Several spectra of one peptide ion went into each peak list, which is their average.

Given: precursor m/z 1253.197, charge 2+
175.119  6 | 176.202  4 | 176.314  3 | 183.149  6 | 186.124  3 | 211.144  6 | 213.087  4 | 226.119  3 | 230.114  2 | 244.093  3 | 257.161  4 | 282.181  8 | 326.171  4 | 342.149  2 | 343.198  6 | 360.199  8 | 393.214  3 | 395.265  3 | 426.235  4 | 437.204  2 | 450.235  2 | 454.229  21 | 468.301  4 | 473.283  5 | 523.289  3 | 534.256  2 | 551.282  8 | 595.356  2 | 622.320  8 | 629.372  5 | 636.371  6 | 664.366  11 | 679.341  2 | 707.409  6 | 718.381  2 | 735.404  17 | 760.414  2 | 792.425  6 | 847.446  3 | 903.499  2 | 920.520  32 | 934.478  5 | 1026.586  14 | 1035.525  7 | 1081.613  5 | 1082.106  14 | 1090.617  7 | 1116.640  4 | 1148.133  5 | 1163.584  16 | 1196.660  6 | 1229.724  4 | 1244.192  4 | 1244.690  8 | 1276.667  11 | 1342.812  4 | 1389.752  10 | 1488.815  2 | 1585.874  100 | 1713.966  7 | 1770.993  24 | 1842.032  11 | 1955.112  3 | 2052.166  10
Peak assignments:
- y1 +R, 175.119
- y4 +GGA, 360.199
- y5 +I, 473.283
- y7 +GV, 629.372
- y8 +M, 760.414
- y9 +S, 847.446
- y10 +S, 934.478
- y11 +T, 1035.525
- y12 +Q, 1163.584
- y13 +I, 1276.667
- y14 +L, 1389.752
- y15 +V, 1488.815
- y16 +P, 1585.874
- y17 +K, 1713.966
- y18 +G, 1770.993
- y19 +A, 1842.032
- y20 +L, 1955.112
- y21 +P, 2052.166
- y21++, 1026.586
- y22++ +Q, 1090.617
- y23++ +D, 1148.133
- y24++ +P, 1196.660
- b2 +LP, 211.144
- b3 +D, 326.171
- b4 +Q, 454.229
- b5 +P, 551.282
- b6 +L, 664.366
- b7 +A, 735.404
- b8 +G, 792.425
- b9 +K, 920.520
- b11 +PV, 1116.640
- b12 +L, 1229.724
- b13 +I, 1342.812
- y22-H2O++, 1081.613
- y22-NH3++, 1082.106
- b4-NH3, 437.204
- b5-NH3, 534.256
- b7-NH3, 718.381
- b9-NH3, 903.499
- a2, 183.149
- a4, 426.235
- a5, 523.289
- a6, 636.371
- a7, 707.409
- parent-H2O++, 1244.192
- parent-NH3++, 1244.690
- internal GK, 186.124
- internal PD, 213.087
- internal QP, 226.119
- internal QT, 230.114
- internal DQ, 244.093
- internal AGK, 257.161
- internal PLA, 282.181
- internal IQT, 343.198
- internal PDQPLA, 622.320
Possible peptides:
1. LPDQPLAGKPVLIQTSSMGVIGGAR (confident, 99%)
Calculated mass: 2504.3785 Da
Matched intensity: 95%
Cleavages seen: 21 of 24
Organism: Escherichia coli
Residues the ladder does not order: G19-V20, G22-A24

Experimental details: Sample from Escherichia coli. Fragmented using HCD.